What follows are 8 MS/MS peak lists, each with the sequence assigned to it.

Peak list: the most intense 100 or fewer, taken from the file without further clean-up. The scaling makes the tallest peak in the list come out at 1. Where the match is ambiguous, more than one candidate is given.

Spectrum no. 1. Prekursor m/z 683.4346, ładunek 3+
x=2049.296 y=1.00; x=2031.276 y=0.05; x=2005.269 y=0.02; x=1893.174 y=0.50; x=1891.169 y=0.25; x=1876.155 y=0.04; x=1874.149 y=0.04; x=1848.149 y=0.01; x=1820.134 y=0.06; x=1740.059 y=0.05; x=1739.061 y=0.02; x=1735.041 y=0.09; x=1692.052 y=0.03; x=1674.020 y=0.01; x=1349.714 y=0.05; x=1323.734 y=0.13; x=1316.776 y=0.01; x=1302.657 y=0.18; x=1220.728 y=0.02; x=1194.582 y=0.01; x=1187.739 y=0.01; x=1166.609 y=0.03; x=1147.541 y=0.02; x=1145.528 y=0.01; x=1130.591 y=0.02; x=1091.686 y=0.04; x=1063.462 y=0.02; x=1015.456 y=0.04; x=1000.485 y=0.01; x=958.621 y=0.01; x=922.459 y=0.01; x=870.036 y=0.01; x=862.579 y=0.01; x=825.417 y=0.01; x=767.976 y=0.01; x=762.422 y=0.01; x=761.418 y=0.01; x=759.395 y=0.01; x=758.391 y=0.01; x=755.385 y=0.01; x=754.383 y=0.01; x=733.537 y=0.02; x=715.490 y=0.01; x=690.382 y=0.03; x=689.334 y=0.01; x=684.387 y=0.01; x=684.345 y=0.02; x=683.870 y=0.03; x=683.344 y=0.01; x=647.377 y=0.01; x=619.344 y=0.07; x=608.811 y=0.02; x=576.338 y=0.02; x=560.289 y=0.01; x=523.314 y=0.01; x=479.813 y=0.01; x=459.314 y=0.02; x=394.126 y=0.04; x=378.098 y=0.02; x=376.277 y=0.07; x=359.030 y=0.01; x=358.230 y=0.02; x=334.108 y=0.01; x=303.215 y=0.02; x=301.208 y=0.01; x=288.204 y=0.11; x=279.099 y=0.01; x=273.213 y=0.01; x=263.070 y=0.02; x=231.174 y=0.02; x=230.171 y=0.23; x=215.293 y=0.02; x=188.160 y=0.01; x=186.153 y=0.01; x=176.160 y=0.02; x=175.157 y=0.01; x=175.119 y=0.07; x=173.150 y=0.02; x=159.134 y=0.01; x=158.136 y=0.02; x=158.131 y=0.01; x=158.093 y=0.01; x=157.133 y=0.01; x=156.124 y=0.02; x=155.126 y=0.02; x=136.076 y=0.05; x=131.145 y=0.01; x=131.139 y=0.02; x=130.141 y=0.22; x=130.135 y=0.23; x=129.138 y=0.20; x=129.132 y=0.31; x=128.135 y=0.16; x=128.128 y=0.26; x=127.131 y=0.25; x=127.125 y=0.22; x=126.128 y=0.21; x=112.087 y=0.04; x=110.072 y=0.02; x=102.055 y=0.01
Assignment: (+229.16)-QK(+229.16)LETQEK(+229.16)K(+229.16)
Probability correct: 0.90
Calculated monoisotopic mass: 2047.2813 Da
Protein's organism: Homo sapiens
Explained peaks: 376.28 -> y1 | 733.54 -> y2 | 862.58 -> y3 | 1091.69 -> y5 | 1220.73 -> y6 | 358.23 -> b1 | 715.49 -> b2 | 1316.78 -> y7-NH3 | 102.06 -> imm. E | 230.17 -> tag ion | 126.13 -> reporter ion | 127.13 -> reporter ion | 127.13 -> reporter ion | 128.13 -> reporter ion | 128.14 -> reporter ion | 129.13 -> reporter ion | 129.14 -> reporter ion | 130.14 -> reporter ion | 130.14 -> reporter ion | 131.14 -> reporter ion | 131.15 -> reporter ion | 231.17 -> tag ion isotope

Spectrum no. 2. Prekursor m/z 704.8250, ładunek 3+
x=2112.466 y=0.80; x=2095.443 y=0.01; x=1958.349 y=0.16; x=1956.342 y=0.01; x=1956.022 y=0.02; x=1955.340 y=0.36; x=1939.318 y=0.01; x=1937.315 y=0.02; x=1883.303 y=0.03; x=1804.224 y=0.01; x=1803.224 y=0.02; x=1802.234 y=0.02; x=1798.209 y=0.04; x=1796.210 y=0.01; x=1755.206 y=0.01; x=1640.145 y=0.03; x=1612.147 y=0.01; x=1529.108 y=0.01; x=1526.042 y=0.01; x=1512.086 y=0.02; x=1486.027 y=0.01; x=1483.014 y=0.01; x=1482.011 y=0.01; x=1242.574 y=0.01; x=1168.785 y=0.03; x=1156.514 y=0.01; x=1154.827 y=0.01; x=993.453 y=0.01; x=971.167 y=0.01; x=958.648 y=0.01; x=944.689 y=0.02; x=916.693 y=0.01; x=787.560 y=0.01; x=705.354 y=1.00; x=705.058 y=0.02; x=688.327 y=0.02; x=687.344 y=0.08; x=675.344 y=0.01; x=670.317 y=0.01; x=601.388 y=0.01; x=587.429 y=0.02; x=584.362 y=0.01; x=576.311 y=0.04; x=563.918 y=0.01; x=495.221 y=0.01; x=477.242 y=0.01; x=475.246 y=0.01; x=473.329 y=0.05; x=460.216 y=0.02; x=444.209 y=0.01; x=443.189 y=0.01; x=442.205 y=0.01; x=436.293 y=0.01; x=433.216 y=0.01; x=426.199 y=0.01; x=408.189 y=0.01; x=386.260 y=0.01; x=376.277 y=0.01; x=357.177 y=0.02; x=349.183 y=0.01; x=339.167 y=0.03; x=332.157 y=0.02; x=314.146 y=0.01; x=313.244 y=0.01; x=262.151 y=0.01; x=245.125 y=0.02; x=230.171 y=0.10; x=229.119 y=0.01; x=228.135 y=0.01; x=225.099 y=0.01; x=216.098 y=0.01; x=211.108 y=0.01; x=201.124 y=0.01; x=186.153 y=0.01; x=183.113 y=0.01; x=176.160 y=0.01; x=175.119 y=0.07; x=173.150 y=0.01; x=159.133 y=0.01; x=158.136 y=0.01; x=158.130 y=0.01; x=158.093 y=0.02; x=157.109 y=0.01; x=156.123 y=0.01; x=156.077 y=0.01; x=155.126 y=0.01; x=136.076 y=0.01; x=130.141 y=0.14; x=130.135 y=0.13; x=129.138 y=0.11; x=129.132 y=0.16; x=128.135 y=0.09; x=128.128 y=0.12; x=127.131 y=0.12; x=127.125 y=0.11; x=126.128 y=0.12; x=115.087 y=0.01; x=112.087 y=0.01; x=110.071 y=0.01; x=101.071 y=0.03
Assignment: (+229.16)-K(+229.16)K(+229.16)PLK(+229.16)QPK(+229.16)
Probability correct: 0.90
Calculated monoisotopic mass: 2111.4532 Da
Protein's organism: Homo sapiens
Explained peaks: 376.28 -> y1 | 473.33 -> y2 | 601.39 -> y3 | 958.65 -> y4 | 1168.79 -> y6 | 1526.04 -> y7 | 587.43 -> b1 | 944.69 -> b2 | 1154.83 -> b4 | 1512.09 -> b5 | 1640.15 -> b6 | 584.36 -> y3-NH3 | 916.69 -> a2 | 1612.15 -> a6 | 2112.47 -> prec | 101.07 -> imm. Q | 230.17 -> tag ion | 126.13 -> reporter ion | 127.13 -> reporter ion | 127.13 -> reporter ion | 128.13 -> reporter ion | 128.14 -> reporter ion | 129.13 -> reporter ion | 129.14 -> reporter ion | 130.14 -> reporter ion | 130.14 -> reporter ion

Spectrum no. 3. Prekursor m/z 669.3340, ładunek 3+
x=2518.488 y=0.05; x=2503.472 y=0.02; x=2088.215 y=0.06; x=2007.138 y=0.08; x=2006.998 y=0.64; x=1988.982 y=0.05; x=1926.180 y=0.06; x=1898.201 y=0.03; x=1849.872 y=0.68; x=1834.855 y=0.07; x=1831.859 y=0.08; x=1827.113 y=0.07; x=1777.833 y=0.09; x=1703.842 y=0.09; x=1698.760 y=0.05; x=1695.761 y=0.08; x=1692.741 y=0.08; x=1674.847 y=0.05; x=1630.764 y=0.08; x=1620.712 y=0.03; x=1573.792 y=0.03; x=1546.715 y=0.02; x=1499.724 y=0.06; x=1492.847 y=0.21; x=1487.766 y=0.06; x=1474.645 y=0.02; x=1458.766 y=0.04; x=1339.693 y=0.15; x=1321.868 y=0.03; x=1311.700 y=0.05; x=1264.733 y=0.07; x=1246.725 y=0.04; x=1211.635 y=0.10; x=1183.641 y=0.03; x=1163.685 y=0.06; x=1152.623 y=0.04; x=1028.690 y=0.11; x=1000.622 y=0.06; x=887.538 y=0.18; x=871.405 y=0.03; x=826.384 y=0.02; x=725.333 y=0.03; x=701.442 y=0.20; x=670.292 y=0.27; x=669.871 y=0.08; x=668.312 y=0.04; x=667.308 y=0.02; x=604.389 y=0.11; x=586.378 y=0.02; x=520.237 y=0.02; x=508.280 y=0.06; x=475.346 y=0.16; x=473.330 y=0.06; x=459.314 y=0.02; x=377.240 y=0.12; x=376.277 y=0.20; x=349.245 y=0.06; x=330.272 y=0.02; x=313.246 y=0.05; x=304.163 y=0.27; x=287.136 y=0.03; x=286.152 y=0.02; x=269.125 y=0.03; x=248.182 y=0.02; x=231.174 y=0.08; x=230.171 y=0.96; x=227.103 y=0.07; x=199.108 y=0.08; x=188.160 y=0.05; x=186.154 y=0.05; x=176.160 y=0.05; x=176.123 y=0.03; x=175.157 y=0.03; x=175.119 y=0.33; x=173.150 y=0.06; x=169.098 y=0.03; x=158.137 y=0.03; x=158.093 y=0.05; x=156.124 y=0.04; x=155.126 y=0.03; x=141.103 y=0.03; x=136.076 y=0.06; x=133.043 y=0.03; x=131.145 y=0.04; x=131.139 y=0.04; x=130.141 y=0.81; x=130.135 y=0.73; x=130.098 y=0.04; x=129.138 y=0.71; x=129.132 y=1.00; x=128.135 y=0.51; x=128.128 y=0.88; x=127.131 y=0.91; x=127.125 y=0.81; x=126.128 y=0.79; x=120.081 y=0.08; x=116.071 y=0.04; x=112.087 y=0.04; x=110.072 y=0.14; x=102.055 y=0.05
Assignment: (+229.16)-FMC(+57.02)GEK(+229.16)QFSEER
Probability correct: 0.99
Calculated monoisotopic mass: 2004.9803 Da
Protein's organism: Homo sapiens
Explained peaks: 175.12 -> y1 | 304.16 -> y2 | 520.24 -> y4 | 667.31 -> y5 | 1152.62 -> y7 | 377.24 -> b1 | 508.28 -> b2 | 725.33 -> b4 | 1211.64 -> b6 | 1339.69 -> b7 | 1573.79 -> b9 | 158.09 -> y1-NH3 | 286.15 -> y2-H2O | 287.14 -> y2-NH3 | 349.25 -> a1 | 1183.64 -> a6 | 1311.70 -> a7 | 102.06 -> imm. E | 112.09 -> imm. R-NH3 | 120.08 -> imm. F | 133.04 -> imm. C(cam) | 230.17 -> tag ion | 126.13 -> reporter ion | 127.13 -> reporter ion | 127.13 -> reporter ion | 128.13 -> reporter ion | 128.14 -> reporter ion | 129.13 -> reporter ion | 129.14 -> reporter ion | 130.14 -> reporter ion | 130.14 -> reporter ion | 131.14 -> reporter ion | 131.15 -> reporter ion | 176.12 -> y1 isotope | 231.17 -> tag ion isotope

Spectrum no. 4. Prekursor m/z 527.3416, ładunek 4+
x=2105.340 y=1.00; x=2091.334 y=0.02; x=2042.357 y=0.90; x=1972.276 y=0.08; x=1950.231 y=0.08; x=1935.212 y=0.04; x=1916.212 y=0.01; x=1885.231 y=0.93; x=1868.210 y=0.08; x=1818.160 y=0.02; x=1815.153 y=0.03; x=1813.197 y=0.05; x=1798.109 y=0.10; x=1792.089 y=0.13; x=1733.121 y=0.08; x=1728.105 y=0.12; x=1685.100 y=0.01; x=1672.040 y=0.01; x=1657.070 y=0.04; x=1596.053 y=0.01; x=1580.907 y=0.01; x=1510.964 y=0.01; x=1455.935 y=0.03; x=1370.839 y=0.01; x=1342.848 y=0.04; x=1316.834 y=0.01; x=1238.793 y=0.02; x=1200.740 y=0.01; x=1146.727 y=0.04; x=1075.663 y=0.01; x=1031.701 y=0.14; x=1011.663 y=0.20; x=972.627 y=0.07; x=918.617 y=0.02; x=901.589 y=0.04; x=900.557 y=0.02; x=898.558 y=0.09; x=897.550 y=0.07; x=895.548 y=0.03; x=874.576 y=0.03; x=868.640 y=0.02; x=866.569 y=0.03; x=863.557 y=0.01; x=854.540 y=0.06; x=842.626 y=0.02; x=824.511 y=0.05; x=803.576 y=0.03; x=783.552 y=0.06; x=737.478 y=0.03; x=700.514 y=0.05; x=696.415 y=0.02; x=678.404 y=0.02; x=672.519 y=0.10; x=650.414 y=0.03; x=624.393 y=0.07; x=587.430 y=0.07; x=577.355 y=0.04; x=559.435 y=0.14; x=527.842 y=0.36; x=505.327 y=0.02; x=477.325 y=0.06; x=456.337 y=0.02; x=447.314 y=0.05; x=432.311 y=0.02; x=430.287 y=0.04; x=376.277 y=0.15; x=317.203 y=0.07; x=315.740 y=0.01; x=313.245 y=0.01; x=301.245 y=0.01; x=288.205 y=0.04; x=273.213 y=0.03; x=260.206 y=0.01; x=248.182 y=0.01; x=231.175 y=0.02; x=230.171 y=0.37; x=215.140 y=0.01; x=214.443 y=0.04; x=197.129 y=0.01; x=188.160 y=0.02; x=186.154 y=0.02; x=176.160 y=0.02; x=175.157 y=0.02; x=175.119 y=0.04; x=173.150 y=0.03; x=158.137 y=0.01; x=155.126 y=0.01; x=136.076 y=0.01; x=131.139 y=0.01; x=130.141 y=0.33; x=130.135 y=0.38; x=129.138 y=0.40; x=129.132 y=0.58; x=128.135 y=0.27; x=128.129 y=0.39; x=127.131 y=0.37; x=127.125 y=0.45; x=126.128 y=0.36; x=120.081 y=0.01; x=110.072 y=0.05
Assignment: (+229.16)-K(+229.16)LM(+15.99)LDLNK(+229.16)AK(+229.16)
Probability correct: 0.90
Calculated monoisotopic mass: 2105.3418 Da
Protein's organism: Homo sapiens
Explained peaks: 376.28 -> y1 | 447.31 -> y2 | 918.62 -> y4 | 1031.70 -> y5 | 1146.73 -> y6 | 587.43 -> b1 | 700.51 -> b2 | 1075.66 -> b5 | 430.29 -> y2-NH3 | 901.59 -> y4-NH3 | 1342.85 -> y8-CH4SO | 1455.94 -> y9-CH4SO | 783.55 -> b3-CH4SO | 1011.66 -> b5-CH4SO | 1238.79 -> b7-CH4SO | 1596.05 -> b8-CH4SO | 559.44 -> a1 | 672.52 -> a2 | 230.17 -> tag ion | 126.13 -> reporter ion | 127.13 -> reporter ion | 127.13 -> reporter ion | 128.13 -> reporter ion | 128.14 -> reporter ion | 129.13 -> reporter ion | 129.14 -> reporter ion | 130.14 -> reporter ion | 130.14 -> reporter ion | 131.14 -> reporter ion | 231.18 -> tag ion isotope

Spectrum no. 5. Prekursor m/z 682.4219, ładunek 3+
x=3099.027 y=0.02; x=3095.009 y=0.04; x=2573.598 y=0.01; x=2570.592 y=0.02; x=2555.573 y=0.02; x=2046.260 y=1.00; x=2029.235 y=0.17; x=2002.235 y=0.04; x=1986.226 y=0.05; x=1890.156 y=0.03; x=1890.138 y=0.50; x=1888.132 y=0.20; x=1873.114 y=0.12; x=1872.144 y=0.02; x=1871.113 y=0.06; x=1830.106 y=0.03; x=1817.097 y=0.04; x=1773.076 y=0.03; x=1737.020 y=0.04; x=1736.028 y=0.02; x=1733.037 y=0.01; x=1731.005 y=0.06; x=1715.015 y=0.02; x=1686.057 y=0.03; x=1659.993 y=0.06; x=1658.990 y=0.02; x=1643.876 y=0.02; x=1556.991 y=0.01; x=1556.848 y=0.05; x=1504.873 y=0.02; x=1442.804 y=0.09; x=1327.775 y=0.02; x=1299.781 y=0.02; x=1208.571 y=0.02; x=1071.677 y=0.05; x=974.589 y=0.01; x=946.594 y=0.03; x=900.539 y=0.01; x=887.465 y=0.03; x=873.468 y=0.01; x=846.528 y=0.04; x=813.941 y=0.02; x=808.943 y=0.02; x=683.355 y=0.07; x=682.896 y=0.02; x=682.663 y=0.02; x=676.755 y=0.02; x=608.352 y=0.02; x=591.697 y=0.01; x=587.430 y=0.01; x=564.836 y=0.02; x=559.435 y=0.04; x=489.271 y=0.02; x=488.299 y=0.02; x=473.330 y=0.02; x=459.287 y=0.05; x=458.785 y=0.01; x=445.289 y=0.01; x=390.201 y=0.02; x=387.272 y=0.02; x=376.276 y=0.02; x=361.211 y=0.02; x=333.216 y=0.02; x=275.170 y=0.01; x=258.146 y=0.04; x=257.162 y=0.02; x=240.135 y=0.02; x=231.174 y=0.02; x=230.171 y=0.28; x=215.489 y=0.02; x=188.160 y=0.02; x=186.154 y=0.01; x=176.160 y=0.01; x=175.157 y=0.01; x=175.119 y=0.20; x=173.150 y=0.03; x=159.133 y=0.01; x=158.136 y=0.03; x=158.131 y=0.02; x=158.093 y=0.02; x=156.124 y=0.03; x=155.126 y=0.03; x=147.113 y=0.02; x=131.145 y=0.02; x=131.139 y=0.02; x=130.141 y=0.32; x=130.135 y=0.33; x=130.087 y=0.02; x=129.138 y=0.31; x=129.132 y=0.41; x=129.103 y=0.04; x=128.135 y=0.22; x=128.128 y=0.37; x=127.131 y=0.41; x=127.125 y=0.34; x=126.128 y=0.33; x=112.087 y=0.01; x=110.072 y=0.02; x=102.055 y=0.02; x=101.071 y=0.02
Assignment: (+229.16)-MQK(+229.16)QPTK(+229.16)ELVR
Probability correct: 0.90
Calculated monoisotopic mass: 2044.2436 Da
Protein's organism: Homo sapiens
Explained peaks: 175.12 -> y1 | 387.27 -> y3 | 1071.68 -> y7 | 1556.99 -> y9 | 361.21 -> b1 | 489.27 -> b2 | 846.53 -> b3 | 974.59 -> b4 | 1658.99 -> b8 | 158.09 -> y1-NH3 | 257.16 -> y2-NH3 | 333.22 -> a1 | 946.59 -> a4 | 101.07 -> imm. Q | 102.06 -> imm. E | 112.09 -> imm. R-NH3 | 230.17 -> tag ion | 126.13 -> reporter ion | 127.13 -> reporter ion | 127.13 -> reporter ion | 128.13 -> reporter ion | 128.14 -> reporter ion | 129.13 -> reporter ion | 129.14 -> reporter ion | 130.14 -> reporter ion | 130.14 -> reporter ion | 131.14 -> reporter ion | 131.15 -> reporter ion | 231.17 -> tag ion isotope

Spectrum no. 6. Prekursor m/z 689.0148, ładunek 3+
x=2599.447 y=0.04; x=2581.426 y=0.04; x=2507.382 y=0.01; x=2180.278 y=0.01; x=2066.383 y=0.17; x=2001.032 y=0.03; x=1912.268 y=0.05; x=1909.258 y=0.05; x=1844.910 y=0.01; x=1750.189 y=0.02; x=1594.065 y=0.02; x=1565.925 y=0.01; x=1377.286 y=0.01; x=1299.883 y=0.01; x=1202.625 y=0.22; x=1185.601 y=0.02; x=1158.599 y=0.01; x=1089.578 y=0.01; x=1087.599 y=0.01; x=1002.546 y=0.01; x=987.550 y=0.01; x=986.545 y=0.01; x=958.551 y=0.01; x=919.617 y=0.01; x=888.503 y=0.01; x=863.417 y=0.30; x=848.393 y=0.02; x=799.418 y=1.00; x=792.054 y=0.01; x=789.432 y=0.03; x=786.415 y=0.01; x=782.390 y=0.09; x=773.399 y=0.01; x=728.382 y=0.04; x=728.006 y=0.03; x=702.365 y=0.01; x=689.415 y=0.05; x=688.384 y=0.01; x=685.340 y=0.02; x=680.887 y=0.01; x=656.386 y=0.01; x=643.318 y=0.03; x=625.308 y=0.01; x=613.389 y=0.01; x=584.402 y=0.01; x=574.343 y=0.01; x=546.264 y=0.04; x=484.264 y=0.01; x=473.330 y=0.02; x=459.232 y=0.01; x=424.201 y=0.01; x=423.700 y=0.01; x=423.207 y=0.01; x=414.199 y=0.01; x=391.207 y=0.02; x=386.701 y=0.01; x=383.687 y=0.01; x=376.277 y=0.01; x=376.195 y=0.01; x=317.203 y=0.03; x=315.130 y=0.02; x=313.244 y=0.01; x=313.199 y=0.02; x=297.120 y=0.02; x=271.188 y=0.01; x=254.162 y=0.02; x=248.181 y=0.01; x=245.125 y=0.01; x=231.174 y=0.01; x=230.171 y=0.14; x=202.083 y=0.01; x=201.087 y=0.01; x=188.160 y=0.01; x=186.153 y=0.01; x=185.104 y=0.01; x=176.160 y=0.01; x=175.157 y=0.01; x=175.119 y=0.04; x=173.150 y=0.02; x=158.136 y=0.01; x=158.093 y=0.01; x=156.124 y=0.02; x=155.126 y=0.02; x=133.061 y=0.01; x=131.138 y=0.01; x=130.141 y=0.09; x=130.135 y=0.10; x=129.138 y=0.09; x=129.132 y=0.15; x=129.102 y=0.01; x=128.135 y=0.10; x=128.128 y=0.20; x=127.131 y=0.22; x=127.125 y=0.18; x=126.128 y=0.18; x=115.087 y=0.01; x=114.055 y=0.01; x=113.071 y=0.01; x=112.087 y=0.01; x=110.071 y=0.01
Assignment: (+42.01)-ASNVTNK(+229.16)TDPRSM(+15.99)NSR
Probability correct: 0.90
Calculated monoisotopic mass: 2064.0221 Da
Protein's organism: Homo sapiens
Explained peaks: 175.12 -> y1 | 376.20 -> y3 | 383.69 -> y6++ | 863.42 -> y7 | 114.06 -> b1 | 201.09 -> b2 | 315.13 -> b3 | 414.20 -> b4 | 986.55 -> b7 | 1087.60 -> b8 | 1202.63 -> b9 | 158.09 -> y1-NH3 | 245.13 -> y2-NH3 | 459.23 -> y4-CH4SO | 546.26 -> y5-CH4SO | 702.37 -> y6-CH4SO | 799.42 -> y7-CH4SO | 423.21 -> y7-H2O++ | 423.70 -> y7-NH3++ | 297.12 -> b3-H2O | 1185.60 -> b9-NH3 | 958.55 -> a7 | 574.34 -> internal-K(+229.16)TD | 688.38 -> internal-NK(+229.16)TD | 112.09 -> imm. R-NH3 | 230.17 -> tag ion | 126.13 -> reporter ion | 127.13 -> reporter ion | 127.13 -> reporter ion | 128.13 -> reporter ion | 128.14 -> reporter ion | 129.13 -> reporter ion | 129.14 -> reporter ion | 130.14 -> reporter ion | 130.14 -> reporter ion | 131.14 -> reporter ion | 231.17 -> tag ion isotope | 987.55 -> b7 isotope

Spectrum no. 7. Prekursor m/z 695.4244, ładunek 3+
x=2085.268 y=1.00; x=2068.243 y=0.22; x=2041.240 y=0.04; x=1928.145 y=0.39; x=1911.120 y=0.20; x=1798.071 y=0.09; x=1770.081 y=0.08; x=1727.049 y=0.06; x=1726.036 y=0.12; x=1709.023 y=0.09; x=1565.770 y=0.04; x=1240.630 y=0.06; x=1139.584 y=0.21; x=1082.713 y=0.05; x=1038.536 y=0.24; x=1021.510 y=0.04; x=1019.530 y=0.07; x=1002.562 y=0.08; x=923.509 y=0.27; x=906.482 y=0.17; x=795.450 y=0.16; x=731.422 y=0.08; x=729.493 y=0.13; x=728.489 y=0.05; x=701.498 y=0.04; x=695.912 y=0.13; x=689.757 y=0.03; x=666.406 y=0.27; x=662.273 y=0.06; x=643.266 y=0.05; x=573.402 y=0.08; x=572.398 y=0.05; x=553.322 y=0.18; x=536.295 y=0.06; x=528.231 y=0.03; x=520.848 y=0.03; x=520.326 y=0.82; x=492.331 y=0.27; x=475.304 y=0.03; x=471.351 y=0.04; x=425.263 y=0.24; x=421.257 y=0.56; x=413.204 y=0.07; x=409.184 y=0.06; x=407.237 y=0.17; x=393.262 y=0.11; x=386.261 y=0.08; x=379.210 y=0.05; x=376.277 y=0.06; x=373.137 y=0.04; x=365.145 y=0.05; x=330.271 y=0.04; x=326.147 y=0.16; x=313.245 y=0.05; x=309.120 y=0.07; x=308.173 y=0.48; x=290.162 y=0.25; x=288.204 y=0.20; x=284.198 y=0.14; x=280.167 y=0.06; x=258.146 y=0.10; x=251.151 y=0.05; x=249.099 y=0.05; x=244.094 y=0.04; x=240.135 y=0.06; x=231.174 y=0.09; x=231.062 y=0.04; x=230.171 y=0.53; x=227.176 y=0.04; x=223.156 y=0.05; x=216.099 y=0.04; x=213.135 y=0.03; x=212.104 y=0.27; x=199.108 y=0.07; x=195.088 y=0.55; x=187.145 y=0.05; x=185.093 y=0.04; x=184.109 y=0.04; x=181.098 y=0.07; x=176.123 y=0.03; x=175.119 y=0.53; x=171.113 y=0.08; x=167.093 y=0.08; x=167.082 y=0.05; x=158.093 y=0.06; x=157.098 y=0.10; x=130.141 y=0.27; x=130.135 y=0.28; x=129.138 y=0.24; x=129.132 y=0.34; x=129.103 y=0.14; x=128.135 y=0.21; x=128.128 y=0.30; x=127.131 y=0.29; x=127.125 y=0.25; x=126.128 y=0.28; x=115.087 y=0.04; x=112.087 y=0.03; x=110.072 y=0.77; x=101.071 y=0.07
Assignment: (+229.16)-EK(+229.16)LPRPLTSSASAIR
Probability correct: 0.90
Calculated monoisotopic mass: 2083.2519 Da
Protein's organism: Homo sapiens
Explained peaks: 175.12 -> y1 | 288.20 -> y2 | 1002.56 -> y10 | 1082.71 -> b5 | 1726.04 -> b12 | 158.09 -> y1-NH3 | 689.76 -> prec-NH3+++ | 112.09 -> imm. R-NH3 | 230.17 -> tag ion | 126.13 -> reporter ion | 127.13 -> reporter ion | 127.13 -> reporter ion | 128.13 -> reporter ion | 128.14 -> reporter ion | 129.13 -> reporter ion | 129.14 -> reporter ion | 130.14 -> reporter ion | 130.14 -> reporter ion | 176.12 -> y1 isotope | 231.17 -> tag ion isotope | 1727.05 -> b12 isotope

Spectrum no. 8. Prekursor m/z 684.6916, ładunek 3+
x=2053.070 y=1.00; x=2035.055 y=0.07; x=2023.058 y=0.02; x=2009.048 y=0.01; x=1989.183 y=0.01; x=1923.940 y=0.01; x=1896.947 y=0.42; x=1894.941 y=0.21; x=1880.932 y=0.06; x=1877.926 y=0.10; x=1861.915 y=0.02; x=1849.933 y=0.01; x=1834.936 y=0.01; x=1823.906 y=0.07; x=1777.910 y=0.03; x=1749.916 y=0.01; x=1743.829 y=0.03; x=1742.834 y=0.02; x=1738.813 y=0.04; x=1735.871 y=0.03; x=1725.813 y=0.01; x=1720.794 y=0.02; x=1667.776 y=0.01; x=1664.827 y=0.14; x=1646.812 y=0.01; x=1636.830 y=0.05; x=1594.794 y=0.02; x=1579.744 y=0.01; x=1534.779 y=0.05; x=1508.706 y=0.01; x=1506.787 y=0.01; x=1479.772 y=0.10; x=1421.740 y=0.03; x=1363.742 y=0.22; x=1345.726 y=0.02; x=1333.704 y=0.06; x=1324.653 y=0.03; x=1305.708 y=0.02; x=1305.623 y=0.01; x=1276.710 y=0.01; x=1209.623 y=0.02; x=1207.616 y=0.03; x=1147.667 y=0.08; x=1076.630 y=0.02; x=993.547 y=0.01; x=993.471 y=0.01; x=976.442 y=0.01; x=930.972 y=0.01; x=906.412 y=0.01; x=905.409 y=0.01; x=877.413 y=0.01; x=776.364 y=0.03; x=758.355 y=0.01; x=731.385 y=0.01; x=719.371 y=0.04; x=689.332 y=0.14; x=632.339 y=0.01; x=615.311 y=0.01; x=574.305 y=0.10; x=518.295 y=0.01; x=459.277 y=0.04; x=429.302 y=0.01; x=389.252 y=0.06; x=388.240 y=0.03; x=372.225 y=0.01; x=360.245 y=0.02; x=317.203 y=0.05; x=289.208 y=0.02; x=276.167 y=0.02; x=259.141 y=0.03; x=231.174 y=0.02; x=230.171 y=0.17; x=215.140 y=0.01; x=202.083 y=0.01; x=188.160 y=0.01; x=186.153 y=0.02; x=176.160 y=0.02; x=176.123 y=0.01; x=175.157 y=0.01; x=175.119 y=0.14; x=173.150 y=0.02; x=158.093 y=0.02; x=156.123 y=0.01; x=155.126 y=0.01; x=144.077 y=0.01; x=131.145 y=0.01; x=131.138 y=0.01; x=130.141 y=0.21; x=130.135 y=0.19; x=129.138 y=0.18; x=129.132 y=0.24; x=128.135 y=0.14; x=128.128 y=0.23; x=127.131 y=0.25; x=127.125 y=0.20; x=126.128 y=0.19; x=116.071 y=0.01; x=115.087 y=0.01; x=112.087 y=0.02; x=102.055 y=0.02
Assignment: (+229.16)-SAADDSEAK(+229.16)SNELTR
Probability correct: 0.99
Calculated monoisotopic mass: 2051.0537 Da
Protein's organism: Homo sapiens
Explained peaks: 175.12 -> y1 | 276.17 -> y2 | 389.25 -> y3 | 518.30 -> y4 | 632.34 -> y5 | 719.37 -> y6 | 1076.63 -> y7 | 1147.67 -> y8 | 1276.71 -> y9 | 1363.74 -> y10 | 1664.83 -> y13 | 1735.87 -> y14 | 317.20 -> b1 | 388.24 -> b2 | 459.28 -> b3 | 574.31 -> b4 | 689.33 -> b5 | 776.36 -> b6 | 905.41 -> b7 | 976.44 -> b8 | 1333.70 -> b9 | 1534.78 -> b11 | 158.09 -> y1-NH3 | 259.14 -> y2-NH3 | 372.23 -> y3-NH3 | 615.31 -> y5-NH3 | 1345.73 -> y10-H2O | 758.36 -> b6-H2O | 930.97 -> b14-NH3++ | 289.21 -> a1 | 360.25 -> a2 | 877.41 -> a7 | 1305.71 -> a9 | 1506.79 -> a11 | 102.06 -> imm. E | 112.09 -> imm. R-NH3 | 230.17 -> tag ion | 126.13 -> reporter ion | 127.13 -> reporter ion | 127.13 -> reporter ion | 128.13 -> reporter ion | 128.14 -> reporter ion | 129.13 -> reporter ion | 129.14 -> reporter ion | 130.14 -> reporter ion | 130.14 -> reporter ion | 131.14 -> reporter ion | 131.15 -> reporter ion | 176.12 -> y1 isotope | 231.17 -> tag ion isotope | 906.41 -> b7 isotope

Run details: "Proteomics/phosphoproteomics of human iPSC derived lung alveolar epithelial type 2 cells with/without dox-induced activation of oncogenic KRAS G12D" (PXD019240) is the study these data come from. The sample was obtained from Homo sapiens. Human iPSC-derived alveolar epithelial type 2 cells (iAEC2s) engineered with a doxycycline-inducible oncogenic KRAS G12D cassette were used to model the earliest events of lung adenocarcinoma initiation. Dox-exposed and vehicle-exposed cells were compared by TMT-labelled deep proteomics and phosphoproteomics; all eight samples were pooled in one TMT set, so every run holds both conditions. Digestion protease: trypsin. Data were collected on Q Exactive HF-X. The peak lists were processed by MaxQuant, which moves fragments of known charge to their 1+ m/z.